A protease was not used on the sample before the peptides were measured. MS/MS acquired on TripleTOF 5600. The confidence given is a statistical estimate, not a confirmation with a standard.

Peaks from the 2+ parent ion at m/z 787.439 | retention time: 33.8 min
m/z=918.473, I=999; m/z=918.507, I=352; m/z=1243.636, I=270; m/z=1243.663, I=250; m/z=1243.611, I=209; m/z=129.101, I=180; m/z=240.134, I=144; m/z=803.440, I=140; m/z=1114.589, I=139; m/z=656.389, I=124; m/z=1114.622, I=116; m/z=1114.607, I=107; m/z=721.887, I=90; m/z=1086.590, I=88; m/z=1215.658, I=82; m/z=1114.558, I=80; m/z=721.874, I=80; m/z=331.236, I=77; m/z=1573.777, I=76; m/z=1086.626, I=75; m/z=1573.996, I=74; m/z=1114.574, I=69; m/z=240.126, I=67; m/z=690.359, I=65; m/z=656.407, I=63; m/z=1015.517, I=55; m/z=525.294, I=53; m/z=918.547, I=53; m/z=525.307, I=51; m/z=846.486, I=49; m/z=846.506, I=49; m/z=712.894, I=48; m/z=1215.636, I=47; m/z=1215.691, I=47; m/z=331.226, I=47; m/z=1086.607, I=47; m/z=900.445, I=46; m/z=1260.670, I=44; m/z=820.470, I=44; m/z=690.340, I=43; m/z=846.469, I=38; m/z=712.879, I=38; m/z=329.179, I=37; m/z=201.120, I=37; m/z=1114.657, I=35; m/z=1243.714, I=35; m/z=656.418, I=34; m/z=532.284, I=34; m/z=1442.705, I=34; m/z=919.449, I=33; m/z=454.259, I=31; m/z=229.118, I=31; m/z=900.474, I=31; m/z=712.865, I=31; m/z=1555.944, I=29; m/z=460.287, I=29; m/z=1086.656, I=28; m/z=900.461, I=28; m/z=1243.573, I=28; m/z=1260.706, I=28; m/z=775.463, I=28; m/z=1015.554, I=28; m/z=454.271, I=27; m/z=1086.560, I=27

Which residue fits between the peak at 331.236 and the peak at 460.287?
The gap comes to 129.051. The residue that fits is glutamate (E), residue mass 129.043.

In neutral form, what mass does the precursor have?
1572.863 Da, calculated as (m/z − 1.00728) × 2.

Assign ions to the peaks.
{"201.120": "a2", "229.118": "b2", "329.179": "int(EKA)", "331.236": "y3", "454.271": "int(PVEK)", "460.287": "y4", "525.307": "int(PVEKA)", "532.284": "b4", "656.389": "y6", "690.359": "b6", "712.879": "b13-H2O++", "721.887": "b13++", "803.440": "b7", "900.461": "b8-H2O", "918.473": "b8", "1015.517": "b9", "1086.590": "a10", "1114.589": "b10", "1215.636": "a11", "1243.636": "b11"}

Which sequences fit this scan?
DLFRGTLDPVEKAL
Certainty: 99%
Competing matches: -

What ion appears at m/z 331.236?
The peak at m/z 331.236 comes from y3, that is, the last 3 residues (KAL), charge 1+.

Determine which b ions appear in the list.
b2, b4, b6, b7, b8, b9, b10, b11 and b13.